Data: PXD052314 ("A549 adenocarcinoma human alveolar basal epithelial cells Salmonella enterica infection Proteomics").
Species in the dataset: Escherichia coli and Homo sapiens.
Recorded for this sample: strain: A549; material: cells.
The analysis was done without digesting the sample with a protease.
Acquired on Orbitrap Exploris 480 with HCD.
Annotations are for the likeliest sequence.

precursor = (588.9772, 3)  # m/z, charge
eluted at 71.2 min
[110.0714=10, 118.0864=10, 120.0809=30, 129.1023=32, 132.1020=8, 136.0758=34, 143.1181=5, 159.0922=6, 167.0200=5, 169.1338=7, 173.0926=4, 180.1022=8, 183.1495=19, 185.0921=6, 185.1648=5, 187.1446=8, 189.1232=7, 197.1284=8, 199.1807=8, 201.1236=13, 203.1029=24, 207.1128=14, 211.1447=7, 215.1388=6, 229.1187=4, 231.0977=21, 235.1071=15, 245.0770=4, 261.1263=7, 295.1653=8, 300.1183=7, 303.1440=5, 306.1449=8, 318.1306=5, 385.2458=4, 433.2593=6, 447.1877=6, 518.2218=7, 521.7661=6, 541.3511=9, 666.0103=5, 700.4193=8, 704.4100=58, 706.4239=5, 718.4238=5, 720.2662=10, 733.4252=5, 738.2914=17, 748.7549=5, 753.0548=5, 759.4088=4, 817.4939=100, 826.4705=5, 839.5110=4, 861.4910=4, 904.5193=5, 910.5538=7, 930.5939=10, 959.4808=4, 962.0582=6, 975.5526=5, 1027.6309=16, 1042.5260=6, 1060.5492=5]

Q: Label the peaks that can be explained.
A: y1 +V 118.0864, y2 +A 189.1232, y4 +PV 385.2458, y5 +R 541.3511, y6 +Y 704.4100, y7 +L 817.4939, y9 +PI 1027.6309, b2 +TE 231.0977, b3 +S 318.1306, b7 738.2914, y14-NH3 2+ 759.4088, b3-H2O 300.1183, b4-H2O 447.1877, b5-H2O 518.2218, a2 203.1029, int PV-CO 169.1338, int PI-CO 183.1495, int PV 197.1284, int SF-CO 207.1128, int PI 211.1447, int SF 235.1071, int SFA 306.1449, int LYR 433.2593, imm(F) 120.0809, imm(Y) 136.0758

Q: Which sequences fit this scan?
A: TESFASDPILYRPVAV
ID confidence: 99%

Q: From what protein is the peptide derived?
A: Pyruvate kinase PKM (PKM, P14618, Homo sapiens), residues 95 to 110.